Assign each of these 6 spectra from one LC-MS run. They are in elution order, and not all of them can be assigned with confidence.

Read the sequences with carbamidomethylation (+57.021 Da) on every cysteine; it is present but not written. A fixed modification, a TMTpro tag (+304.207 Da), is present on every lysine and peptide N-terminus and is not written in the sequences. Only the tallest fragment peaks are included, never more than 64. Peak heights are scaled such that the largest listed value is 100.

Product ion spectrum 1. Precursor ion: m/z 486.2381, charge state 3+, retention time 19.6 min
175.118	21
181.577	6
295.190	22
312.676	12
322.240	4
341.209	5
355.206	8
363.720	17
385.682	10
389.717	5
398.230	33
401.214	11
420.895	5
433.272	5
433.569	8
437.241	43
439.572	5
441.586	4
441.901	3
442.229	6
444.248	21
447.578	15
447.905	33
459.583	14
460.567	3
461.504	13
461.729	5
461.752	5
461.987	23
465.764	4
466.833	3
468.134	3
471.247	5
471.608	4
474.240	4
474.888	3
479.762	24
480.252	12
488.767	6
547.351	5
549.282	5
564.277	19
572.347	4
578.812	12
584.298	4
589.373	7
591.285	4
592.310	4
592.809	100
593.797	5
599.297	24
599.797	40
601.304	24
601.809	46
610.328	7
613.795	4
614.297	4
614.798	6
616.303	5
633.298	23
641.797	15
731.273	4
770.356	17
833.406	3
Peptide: QRHS[Phospho]YPER
Est. probability: 99%
Close rivals: n/a
Monoisotopic mass: 1455.6945 Da
Mass error: -1.4 ppm
Protein match: GTPase-activating protein and VPS9 domain-containing protein 1 (Gapvd1, Q6PAR5)
Location: 889-896
Fragment annotation:
175.118	21	y1
181.577	6	n/a
295.190	22	b2^2
312.676	12	n/a
322.240	4	n/a
341.209	5	n/a
355.206	8	b3-17^2
363.720	17	b3^2
385.682	10	y6-98^2
389.717	5	n/a
398.230	33	b4-98^2
401.214	11	y3
420.895	5	n/a
433.272	5	b1
433.569	8	n/a
437.241	43	n/a
439.572	5	n/a
441.586	4	n/a
441.901	3	n/a
442.229	6	n/a
444.248	21	n/a
447.578	15	n/a
447.905	33	n/a
459.583	14	n/a
460.567	3	n/a
461.504	13	n/a
461.729	5	n/a
461.752	5	n/a
461.987	23	n/a
465.764	4	n/a
466.833	3	n/a
468.134	3	n/a
471.247	5	n/a
471.608	4	n/a
474.240	4	n/a
474.888	3	n/a
479.762	24	b5-98^2
480.252	12	n/a
488.767	6	n/a
547.351	5	n/a
549.282	5	n/a
564.277	19	y4
572.347	4	b2-17
578.812	12	n/a
584.298	4	n/a
589.373	7	b2
591.285	4	n/a
592.310	4	n/a
592.809	100	b7-98^2
593.797	5	n/a
599.297	24	n/a
599.797	40	n/a
601.304	24	n/a
601.809	46	n/a
610.328	7	n/a
613.795	4	n/a
614.297	4	n/a
614.798	6	n/a
616.303	5	n/a
633.298	23	y5-98
641.797	15	b7^2
731.273	4	y5
770.356	17	y6-98
833.406	3	n/a

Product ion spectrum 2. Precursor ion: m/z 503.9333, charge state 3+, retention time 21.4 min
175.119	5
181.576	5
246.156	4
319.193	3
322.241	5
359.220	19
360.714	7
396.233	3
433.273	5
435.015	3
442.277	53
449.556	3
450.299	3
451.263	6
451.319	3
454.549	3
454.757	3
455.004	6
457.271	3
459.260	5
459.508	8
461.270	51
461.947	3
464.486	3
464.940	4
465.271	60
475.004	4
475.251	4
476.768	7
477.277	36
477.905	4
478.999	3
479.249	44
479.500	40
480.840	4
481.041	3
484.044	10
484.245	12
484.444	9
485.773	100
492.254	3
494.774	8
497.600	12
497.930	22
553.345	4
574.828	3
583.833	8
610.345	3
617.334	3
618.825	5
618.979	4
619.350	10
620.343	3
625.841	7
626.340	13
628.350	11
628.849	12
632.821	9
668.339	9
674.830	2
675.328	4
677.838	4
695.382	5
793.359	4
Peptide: QQRPSS[Phospho]PVAR
Est. probability: 99%
Close rivals: n/a
Monoisotopic mass: 1508.7785 Da
Mass error: -0.3 ppm
Protein match: E3 ubiquitin-protein ligase RNF6 (Rnf6, Q9DBU5)
Location: 178-187
Fragment annotation:
175.119	5	y1
181.576	5	n/a
246.156	4	y2
319.193	3	n/a
322.241	5	n/a
359.220	19	b3^2
360.714	7	n/a
396.233	3	n/a
433.273	5	b1
435.015	3	n/a
442.277	53	y4
449.556	3	n/a
450.299	3	n/a
451.263	6	b5^2
451.319	3	n/a
454.549	3	n/a
454.757	3	n/a
455.004	6	n/a
457.271	3	n/a
459.260	5	n/a
459.508	8	n/a
461.270	51	n/a
461.947	3	n/a
464.486	3	n/a
464.940	4	n/a
465.271	60	n/a
475.004	4	n/a
475.251	4	n/a
476.768	7	n/a
477.277	36	n/a
477.905	4	n/a
478.999	3	n/a
479.249	44	n/a
479.500	40	n/a
480.840	4	n/a
481.041	3	n/a
484.044	10	n/a
484.245	12	n/a
484.444	9	n/a
485.773	100	b6-98^2
492.254	3	n/a
494.774	8	n/a
497.600	12	n/a
497.930	22	precursor-18^3
553.345	4	n/a
574.828	3	n/a
583.833	8	b8-98^2
610.345	3	n/a
617.334	3	n/a
618.825	5	n/a
618.979	4	n/a
619.350	10	b9-98^2
620.343	3	n/a
625.841	7	n/a
626.340	13	n/a
628.350	11	n/a
628.849	12	n/a
632.821	9	b8^2
668.339	9	b9^2
674.830	2	n/a
675.328	4	n/a
677.838	4	n/a
695.382	5	y7-98
793.359	4	y7

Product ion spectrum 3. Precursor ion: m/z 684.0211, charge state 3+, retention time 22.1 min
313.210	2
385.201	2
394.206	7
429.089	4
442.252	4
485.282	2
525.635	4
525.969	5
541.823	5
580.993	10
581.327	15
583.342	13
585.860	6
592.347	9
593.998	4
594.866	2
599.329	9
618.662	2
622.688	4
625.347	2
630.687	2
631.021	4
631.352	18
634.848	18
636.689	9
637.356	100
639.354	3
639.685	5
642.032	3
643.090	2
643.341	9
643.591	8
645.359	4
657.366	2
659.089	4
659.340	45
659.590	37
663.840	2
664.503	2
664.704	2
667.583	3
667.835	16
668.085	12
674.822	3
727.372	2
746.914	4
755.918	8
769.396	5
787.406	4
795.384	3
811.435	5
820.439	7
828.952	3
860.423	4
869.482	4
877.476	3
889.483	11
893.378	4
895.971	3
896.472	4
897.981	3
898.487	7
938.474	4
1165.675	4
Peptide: HRATGAALT[Phospho]PTEERR
Est. probability: 95%
Close rivals: n/a
Monoisotopic mass: 2049.0441 Da
Mass error: -1.3 ppm
Protein match: Unconventional myosin-IXb (Myo9b, Q9QY06)
Location: 1309-1323
Fragment annotation:
313.210	2	y2-18
385.201	2	y6-18^2
394.206	7	y6^2
429.089	4	n/a
442.252	4	y3-18
485.282	2	b7^2
525.635	4	n/a
525.969	5	n/a
541.823	5	b8^2
580.993	10	n/a
581.327	15	n/a
583.342	13	b9-98^2
585.860	6	n/a
592.347	9	n/a
593.998	4	n/a
594.866	2	n/a
599.329	9	n/a
618.662	2	n/a
622.688	4	n/a
625.347	2	n/a
630.687	2	n/a
631.021	4	n/a
631.352	18	n/a
634.848	18	n/a
636.689	9	n/a
637.356	100	n/a
639.354	3	n/a
639.685	5	n/a
642.032	3	n/a
643.090	2	n/a
643.341	9	n/a
643.591	8	n/a
645.359	4	n/a
657.366	2	n/a
659.089	4	n/a
659.340	45	n/a
659.590	37	n/a
663.840	2	n/a
664.503	2	n/a
664.704	2	n/a
667.583	3	n/a
667.835	16	n/a
668.085	12	n/a
674.822	3	n/a
727.372	2	n/a
746.914	4	b12-98^2
755.918	8	n/a
769.396	5	y6-18
787.406	4	y6
795.384	3	n/a
811.435	5	b13-98^2
820.439	7	n/a
828.952	3	n/a
860.423	4	b13^2
869.482	4	n/a
877.476	3	n/a
889.483	11	b14-98^2
893.378	4	n/a
895.971	3	n/a
896.472	4	n/a
897.981	3	n/a
898.487	7	n/a
938.474	4	b14^2
1165.675	4	b9-98

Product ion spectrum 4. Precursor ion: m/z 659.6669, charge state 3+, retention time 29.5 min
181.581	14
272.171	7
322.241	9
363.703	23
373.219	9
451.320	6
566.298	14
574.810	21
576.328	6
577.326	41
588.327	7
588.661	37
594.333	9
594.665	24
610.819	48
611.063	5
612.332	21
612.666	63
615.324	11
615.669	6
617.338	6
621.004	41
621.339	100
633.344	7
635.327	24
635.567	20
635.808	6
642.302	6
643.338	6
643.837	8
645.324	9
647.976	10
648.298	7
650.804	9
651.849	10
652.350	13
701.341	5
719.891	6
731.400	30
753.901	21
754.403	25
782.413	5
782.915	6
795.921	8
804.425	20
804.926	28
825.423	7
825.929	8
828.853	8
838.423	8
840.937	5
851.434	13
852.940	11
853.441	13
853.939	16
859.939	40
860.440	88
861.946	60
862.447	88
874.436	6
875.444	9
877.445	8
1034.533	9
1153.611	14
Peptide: GSQPGPPVERQS[Phospho]TPR
Est. probability: 85%
Close rivals: n/a
Monoisotopic mass: 1975.9801 Da
Mass error: -0.6 ppm
Protein match: Band 4.1-like protein 2 (Epb41l2, O70318)
Location: 45-59
Fragment annotation:
181.581	14	n/a
272.171	7	y2
322.241	9	n/a
363.703	23	y6-98^2
373.219	9	y3
451.320	6	n/a
566.298	14	n/a
574.810	21	y10-98^2
576.328	6	n/a
577.326	41	b3
588.327	7	n/a
588.661	37	n/a
594.333	9	n/a
594.665	24	n/a
610.819	48	n/a
611.063	5	n/a
612.332	21	n/a
612.666	63	n/a
615.324	11	n/a
615.669	6	n/a
617.338	6	n/a
621.004	41	n/a
621.339	100	n/a
633.344	7	n/a
635.327	24	n/a
635.567	20	n/a
635.808	6	n/a
642.302	6	n/a
643.338	6	n/a
643.837	8	n/a
645.324	9	n/a
647.976	10	n/a
648.298	7	n/a
650.804	9	n/a
651.849	10	y12-98^2
652.350	13	y12-98^2+i
701.341	5	n/a
719.891	6	n/a
731.400	30	b5
753.901	21	b12-98^2
754.403	25	b12-98^2+i
782.413	5	n/a
782.915	6	n/a
795.921	8	n/a
804.425	20	b13-98^2
804.926	28	b13-98^2+i
825.423	7	n/a
825.929	8	n/a
828.853	8	n/a
838.423	8	n/a
840.937	5	n/a
851.434	13	n/a
852.940	11	n/a
853.441	13	n/a
853.939	16	n/a
859.939	40	n/a
860.440	88	n/a
861.946	60	n/a
862.447	88	n/a
874.436	6	n/a
875.444	9	n/a
877.445	8	n/a
1034.533	9	n/a
1153.611	14	b9

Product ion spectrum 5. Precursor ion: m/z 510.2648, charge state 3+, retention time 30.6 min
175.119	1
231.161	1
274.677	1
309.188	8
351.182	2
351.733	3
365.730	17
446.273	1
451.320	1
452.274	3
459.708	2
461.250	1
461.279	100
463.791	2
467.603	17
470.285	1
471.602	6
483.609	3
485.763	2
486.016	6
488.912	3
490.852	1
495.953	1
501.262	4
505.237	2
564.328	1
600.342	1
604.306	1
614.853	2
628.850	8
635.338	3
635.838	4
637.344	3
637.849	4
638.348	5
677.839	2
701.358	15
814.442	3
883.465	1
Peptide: RSS[Phospho]LPVSNER
Est. probability: 90%
Close rivals: RS[Phospho]SLPVSNER (10%)
Monoisotopic mass: 1527.7731 Da
Mass error: -0.4 ppm
Protein match: Vacuolar protein sorting 13D (Vps13d, B1ART2)
Location: 2453-2462
Fragment annotation (first sequence):
175.119	1	y1
231.161	1	b1^2
274.677	1	b2^2
309.188	8	b3-98^2
351.182	2	y6^2
351.733	3	n/a
365.730	17	b4-98^2
446.273	1	n/a
451.320	1	n/a
452.274	3	n/a
459.708	2	n/a
461.250	1	n/a
461.279	100	n/a
463.791	2	b6-98^2
467.603	17	n/a
470.285	1	n/a
471.602	6	n/a
483.609	3	n/a
485.763	2	n/a
486.016	6	n/a
488.912	3	n/a
490.852	1	n/a
495.953	1	n/a
501.262	4	n/a
505.237	2	y4
564.328	1	b8-98^2
600.342	1	n/a
604.306	1	y5
614.853	2	n/a
628.850	8	b9-98^2
635.338	3	n/a
635.838	4	n/a
637.344	3	n/a
637.849	4	n/a
638.348	5	n/a
677.839	2	b9^2
701.358	15	y6
814.442	3	y7
883.465	1	y8-98

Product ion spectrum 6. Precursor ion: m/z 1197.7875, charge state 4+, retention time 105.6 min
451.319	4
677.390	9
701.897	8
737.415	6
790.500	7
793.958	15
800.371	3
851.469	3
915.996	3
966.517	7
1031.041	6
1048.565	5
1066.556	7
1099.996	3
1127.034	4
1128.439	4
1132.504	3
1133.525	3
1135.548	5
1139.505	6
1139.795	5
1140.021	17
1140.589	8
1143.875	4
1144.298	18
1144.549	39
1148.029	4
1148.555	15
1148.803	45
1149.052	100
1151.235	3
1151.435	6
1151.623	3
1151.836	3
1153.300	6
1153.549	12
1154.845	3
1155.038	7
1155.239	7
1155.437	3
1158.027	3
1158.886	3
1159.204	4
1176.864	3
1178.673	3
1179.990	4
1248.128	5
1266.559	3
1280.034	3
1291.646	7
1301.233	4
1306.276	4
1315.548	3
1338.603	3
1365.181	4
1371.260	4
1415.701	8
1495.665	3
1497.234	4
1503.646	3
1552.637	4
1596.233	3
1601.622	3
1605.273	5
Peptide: RTDS[Phospho]THS[Phospho]SNESEYTFSSEFAETEDIAPRTEEPIEK
Est. probability: 15%
Close rivals: RTDS[Phospho]THSS[Phospho]NESEYTFSSEFAETEDIAPRTEEPIEK (15%); RTDSTHS[Phospho]S[Phospho]NESEYTFSSEFAETEDIAPRTEEPIEK (15%); RTDSTHSS[Phospho]NES[Phospho]EYTFSSEFAETEDIAPRTEEPIEK (10%)
Fragment annotation (first sequence):
451.319	4	y1
677.390	9	b3
701.897	8	y9^2
737.415	6	y10^2
790.500	7	y4
793.958	15	y11^2
800.371	3	n/a
851.469	3	y12^2
915.996	3	y13^2
966.517	7	y14^2
1031.041	6	y15^2
1048.565	5	n/a
1066.556	7	y16^2
1099.996	3	n/a
1127.034	4	n/a
1128.439	4	n/a
1132.504	3	n/a
1133.525	3	n/a
1135.548	5	n/a
1139.505	6	n/a
1139.795	5	n/a
1140.021	17	n/a
1140.589	8	n/a
1143.875	4	n/a
1144.298	18	n/a
1144.549	39	n/a
1148.029	4	n/a
1148.555	15	n/a
1148.803	45	n/a
1149.052	100	n/a
1151.235	3	n/a
1151.435	6	n/a
1151.623	3	n/a
1151.836	3	n/a
1153.300	6	n/a
1153.549	12	n/a
1154.845	3	n/a
1155.038	7	n/a
1155.239	7	n/a
1155.437	3	n/a
1158.027	3	n/a
1158.886	3	n/a
1159.204	4	n/a
1176.864	3	n/a
1178.673	3	n/a
1179.990	4	n/a
1248.128	5	y19^2
1266.559	3	n/a
1280.034	3	b19-98^2
1291.646	7	y20^2
1301.233	4	n/a
1306.276	4	n/a
1315.548	3	b20-98^2
1338.603	3	n/a
1365.181	4	y21^2
1371.260	4	y32^3
1415.701	8	y22^2
1495.665	3	n/a
1497.234	4	y23^2
1503.646	3	n/a
1552.637	4	b24-98^2
1596.233	3	n/a
1601.622	3	b24^2
1605.273	5	y25^2

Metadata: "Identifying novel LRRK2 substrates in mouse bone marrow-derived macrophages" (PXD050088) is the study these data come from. Taxonomy: Mus musculus. Sample conditions: material: bone marrow-derived macrophages. enzyme=trypsin. Spectra from Orbitrap Eclipse, fragmentation method CID.